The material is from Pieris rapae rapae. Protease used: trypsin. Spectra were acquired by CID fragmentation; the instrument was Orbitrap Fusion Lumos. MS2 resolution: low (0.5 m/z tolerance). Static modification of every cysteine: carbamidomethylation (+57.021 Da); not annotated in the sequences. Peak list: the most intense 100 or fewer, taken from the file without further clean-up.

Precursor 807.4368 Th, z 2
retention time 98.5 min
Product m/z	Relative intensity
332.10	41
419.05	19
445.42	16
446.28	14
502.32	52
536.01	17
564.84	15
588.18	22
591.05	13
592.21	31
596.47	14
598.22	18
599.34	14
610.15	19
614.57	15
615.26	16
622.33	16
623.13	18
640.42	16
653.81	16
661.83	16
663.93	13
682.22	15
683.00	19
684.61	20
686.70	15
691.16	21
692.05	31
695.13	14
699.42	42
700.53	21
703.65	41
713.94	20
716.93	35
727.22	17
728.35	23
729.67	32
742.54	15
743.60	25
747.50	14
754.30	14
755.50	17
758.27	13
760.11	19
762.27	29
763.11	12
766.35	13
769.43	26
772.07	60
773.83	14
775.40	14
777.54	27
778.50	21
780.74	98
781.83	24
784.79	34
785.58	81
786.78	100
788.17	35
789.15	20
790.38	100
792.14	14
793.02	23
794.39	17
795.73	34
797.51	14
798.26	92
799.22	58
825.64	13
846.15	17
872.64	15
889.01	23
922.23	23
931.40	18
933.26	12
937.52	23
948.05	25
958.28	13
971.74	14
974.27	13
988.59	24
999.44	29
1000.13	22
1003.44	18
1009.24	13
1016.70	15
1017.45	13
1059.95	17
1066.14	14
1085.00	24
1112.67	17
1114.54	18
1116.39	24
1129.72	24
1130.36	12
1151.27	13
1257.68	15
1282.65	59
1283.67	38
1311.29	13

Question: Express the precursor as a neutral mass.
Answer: Neutral mass = 2 × (m/z − 1.00728) = 1612.859 Da.

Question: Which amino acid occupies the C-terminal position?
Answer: Lysine, symbol K.

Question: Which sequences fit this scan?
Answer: (ac)-SNIQLQCLLGIQGK
Reliability: 99%
Alternative assignments: none in contention

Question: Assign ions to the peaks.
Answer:
332.10,y3
445.42,y4
502.32,y5
615.26,y6
728.35,y7
1016.70,y9
1129.72,y10
1257.68,y11
598.22,b5
999.44,b8
1282.65,b11
1112.67,b9 or y10-NH3
798.26,precursor-H2O++
1283.67,b11 isotope

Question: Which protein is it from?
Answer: Proteasome subunit beta (PIBRA_LOCUS10803, A0A9P0TSN4, Pieris brassicae), residues 2 to 15; the same sequence is also encoded elsewhere (other genes: 1).

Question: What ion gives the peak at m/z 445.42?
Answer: m/z 445.42 is y4: the last 4 residues (IQGK), charge 1+.

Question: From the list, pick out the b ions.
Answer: b5, b8 and b11.